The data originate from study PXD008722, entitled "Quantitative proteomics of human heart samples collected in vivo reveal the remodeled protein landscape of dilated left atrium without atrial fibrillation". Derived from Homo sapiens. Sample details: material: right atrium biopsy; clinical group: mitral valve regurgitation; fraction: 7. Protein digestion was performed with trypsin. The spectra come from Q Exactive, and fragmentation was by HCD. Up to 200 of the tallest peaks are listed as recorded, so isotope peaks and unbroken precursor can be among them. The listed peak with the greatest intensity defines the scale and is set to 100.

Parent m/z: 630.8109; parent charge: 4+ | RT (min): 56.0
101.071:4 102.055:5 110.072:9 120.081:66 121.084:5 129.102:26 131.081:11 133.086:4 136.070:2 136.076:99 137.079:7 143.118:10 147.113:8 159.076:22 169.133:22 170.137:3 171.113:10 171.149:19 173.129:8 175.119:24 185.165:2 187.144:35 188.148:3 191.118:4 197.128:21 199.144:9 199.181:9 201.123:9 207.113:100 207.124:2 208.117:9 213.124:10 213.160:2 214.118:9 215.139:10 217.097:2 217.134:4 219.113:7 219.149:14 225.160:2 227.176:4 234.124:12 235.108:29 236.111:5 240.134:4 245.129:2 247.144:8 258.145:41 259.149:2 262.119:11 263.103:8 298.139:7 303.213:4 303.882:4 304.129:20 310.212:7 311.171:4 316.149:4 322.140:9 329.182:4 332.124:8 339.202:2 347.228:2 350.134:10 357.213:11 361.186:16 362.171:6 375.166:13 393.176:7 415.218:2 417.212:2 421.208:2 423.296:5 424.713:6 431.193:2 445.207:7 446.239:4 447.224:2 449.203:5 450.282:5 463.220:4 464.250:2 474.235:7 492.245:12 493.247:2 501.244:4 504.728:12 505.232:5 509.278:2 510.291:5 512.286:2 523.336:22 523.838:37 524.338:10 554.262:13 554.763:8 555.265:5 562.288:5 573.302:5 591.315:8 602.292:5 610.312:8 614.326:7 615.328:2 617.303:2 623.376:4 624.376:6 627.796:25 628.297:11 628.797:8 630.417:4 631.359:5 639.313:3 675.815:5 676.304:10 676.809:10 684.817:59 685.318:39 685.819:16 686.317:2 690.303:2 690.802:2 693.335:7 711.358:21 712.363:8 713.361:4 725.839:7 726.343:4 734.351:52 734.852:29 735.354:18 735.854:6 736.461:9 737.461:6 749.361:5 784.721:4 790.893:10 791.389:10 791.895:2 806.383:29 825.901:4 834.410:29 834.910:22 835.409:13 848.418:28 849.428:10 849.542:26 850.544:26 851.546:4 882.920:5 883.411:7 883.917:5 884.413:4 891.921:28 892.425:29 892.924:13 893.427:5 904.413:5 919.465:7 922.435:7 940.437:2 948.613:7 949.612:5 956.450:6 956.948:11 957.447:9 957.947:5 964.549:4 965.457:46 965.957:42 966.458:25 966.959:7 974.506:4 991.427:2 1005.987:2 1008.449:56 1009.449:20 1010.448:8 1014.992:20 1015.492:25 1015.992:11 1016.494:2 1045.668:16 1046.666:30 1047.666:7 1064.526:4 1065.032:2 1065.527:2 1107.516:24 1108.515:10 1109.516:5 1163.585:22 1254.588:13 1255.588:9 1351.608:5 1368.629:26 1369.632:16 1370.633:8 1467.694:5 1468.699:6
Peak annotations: 175.119 -> y1 | 303.213 -> y2 | 450.282 -> y3 | 610.312 -> y4 | 711.358 -> y5 | 848.418 -> y6 | 424.713 -> y6^2+ | 1008.449 -> y7 | 504.728 -> y7^2+ | 1107.516 -> y8 | 554.262 -> y8^2+ | 1254.588 -> y9 | 627.796 -> y9^2+ | 1368.629 -> y10 | 684.817 -> y10^2+ | 1467.694 -> y11 | 734.351 -> y11^2+ | 790.893 -> y12^2+ | 834.410 -> y13^2+ | 891.921 -> y14^2+ | 965.457 -> y15^2+ | 1014.992 -> y16^2+ | 1064.526 -> y17^2+ | 235.108 -> b2 | 322.140 -> b3 | 393.176 -> b4 | 492.245 -> b5 | 591.315 -> b6 | 940.437 -> b9 | 217.134 -> y3-NH3^2+ | 991.427 -> y7-NH3 | 1351.608 -> y10-NH3 | 675.815 -> y10-H2O^2+ | 676.304 -> y10-NH3^2+ | 725.839 -> y11-NH3^2+ | 825.901 -> y13-NH3^2+ | 882.920 -> y14-H2O^2+ | 883.411 -> y14-NH3^2+ | 956.450 -> y15-H2O^2+ | 956.948 -> y15-NH3^2+ | 1005.987 -> y16-H2O^2+ | 217.097 -> b2-H2O | 304.129 -> b3-H2O | 375.166 -> b4-H2O | 474.235 -> b5-H2O | 573.302 -> b6-H2O | 922.435 -> b9-H2O | 207.113 -> a2 | 464.250 -> a5 | 131.081 -> internal SA-CO | 143.118 -> internal AV-CO | 159.076 -> internal SA | 171.113 -> internal AV | 171.149 -> internal VV-CO | 173.129 -> internal SL-CO | 185.165 -> internal LV-CO | 199.144 -> internal VV | 201.123 -> internal SL | 213.160 -> internal LV | 214.118 -> internal VN | 219.149 -> internal VF-CO | 234.124 -> internal NF-CO | 240.134 -> internal SAV-H2O | 247.144 -> internal VF | 258.145 -> internal SAV | 262.119 -> internal NF | 263.103 -> internal FD | 298.139 -> internal DSL-H2O | 316.149 -> internal DSL | 332.124 -> internal FDS-H2O | 350.134 -> internal FDS | 357.213 -> internal SAVV | 361.186 -> internal VNF | 362.171 -> internal VFD | 415.218 -> internal DSLV | 421.208 -> internal YSAV | 449.203 -> internal VFDS | 463.220 -> internal FDSL | 110.072 -> Imm-H | 120.081 -> Imm-F | 136.076 -> Imm-Y | 121.084 -> Imm-F M+1 | 137.079 -> Imm-Y M+1 | 208.117 -> a2 M+1 | 236.111 -> b2 M+1 | 259.149 -> internal SAV M+1 | 493.247 -> b5 M+1 | 505.232 -> y7^2+ M+1 | 554.763 -> y8^2+ M+1 | 555.265 -> y8^2+ M+2 | 628.297 -> y9^2+ M+1 | 628.797 -> y9^2+ M+2 | 676.809 -> y10-NH3^2+ M+1 | 685.318 -> y10^2+ M+1 | 685.819 -> y10^2+ M+2 | 686.317 -> y10^2+ M+3 | 712.363 -> y5 M+1 | 713.361 -> y5 M+2 | 726.343 -> y11-NH3^2+ M+1 | 734.852 -> y11^2+ M+1 | 735.354 -> y11^2+ M+2 | 735.854 -> y11^2+ M+3 | 791.389 -> y12^2+ M+1 | 791.895 -> y12^2+ M+2 | 834.910 -> y13^2+ M+1 | 835.409 -> y13^2+ M+2 | 849.428 -> y6 M+1 | 883.917 -> y14-NH3^2+ M+1 | 884.413 -> y14-NH3^2+ M+2 | 892.425 -> y14^2+ M+1 | 892.924 -> y14^2+ M+2 | 893.427 -> y14^2+ M+3 | 957.447 -> y15-NH3^2+ M+1 | 957.947 -> y15-NH3^2+ M+2 | 965.957 -> y15^2+ M+1 | 966.458 -> y15^2+ M+2 | 966.959 -> y15^2+ M+3 | 1009.449 -> y7 M+1 | 1010.448 -> y7 M+2 | 1015.492 -> y16^2+ M+1 | 1015.992 -> y16^2+ M+2 | 1016.494 -> y16^2+ M+3 | 1065.032 -> y17^2+ M+1 | 1065.527 -> y17^2+ M+2 | 1108.515 -> y8 M+1 | 1109.516 -> y8 M+2 | 1255.588 -> y9 M+1 | 1369.632 -> y10 M+1 | 1370.633 -> y10 M+2 | 1468.699 -> y11 M+1
Rank 1: AYSAVVFDSLVNFVC[Carbamidomethyl]HTC[Carbamidomethyl]FKR, very high, 99%
Cleavages seen: 19 of 20
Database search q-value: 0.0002
Taxon: Homo sapiens
Precursor neutral mass: 2519.214 Da